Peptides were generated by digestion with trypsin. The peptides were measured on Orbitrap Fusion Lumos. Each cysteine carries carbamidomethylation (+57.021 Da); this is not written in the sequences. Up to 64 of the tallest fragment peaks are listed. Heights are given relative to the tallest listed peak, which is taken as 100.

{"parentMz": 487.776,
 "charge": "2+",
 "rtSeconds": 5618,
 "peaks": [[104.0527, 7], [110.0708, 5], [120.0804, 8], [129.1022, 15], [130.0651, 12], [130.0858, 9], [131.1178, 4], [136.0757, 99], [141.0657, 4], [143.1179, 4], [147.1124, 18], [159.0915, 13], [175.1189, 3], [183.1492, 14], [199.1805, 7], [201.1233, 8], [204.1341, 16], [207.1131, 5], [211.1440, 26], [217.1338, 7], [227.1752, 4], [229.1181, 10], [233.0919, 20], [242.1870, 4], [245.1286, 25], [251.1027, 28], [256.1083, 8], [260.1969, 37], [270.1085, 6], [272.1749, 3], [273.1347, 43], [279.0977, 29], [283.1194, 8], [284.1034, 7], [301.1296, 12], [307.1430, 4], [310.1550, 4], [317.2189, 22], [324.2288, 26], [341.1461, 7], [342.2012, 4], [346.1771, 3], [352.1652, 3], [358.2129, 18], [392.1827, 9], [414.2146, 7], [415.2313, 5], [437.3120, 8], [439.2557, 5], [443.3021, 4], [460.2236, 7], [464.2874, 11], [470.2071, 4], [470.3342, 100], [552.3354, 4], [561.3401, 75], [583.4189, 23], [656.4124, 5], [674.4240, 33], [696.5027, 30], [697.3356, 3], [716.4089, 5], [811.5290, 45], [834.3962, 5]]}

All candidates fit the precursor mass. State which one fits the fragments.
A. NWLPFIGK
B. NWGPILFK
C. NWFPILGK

Answer: A, NWLPFIGK. How many b and y ions does each candidate match? 8 for A, 3 for B and 5 for C.

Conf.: confident
Peak annotations: y1 147.1124; y2 204.1341; y3 317.2189; y4 464.2874; y5 561.3401; y6 674.4240; b2 301.1296; b3 414.2146; y1-H2O 129.1022; y1-NH3 130.0858; b2-H2O 283.1194; b2-NH3 284.1034; a2 273.1347; int LPF 358.2129; int PFIG 415.2313; Imm-F 120.0804; Imm-W 159.0915
Apparently also in the isolation window: YDLLPILK (2+, m/z 487.80): y2 260.1969; b2 279.0977; b3 392.1827; y4 470.3342; y5 583.4189; y6 696.5027; y7 811.5290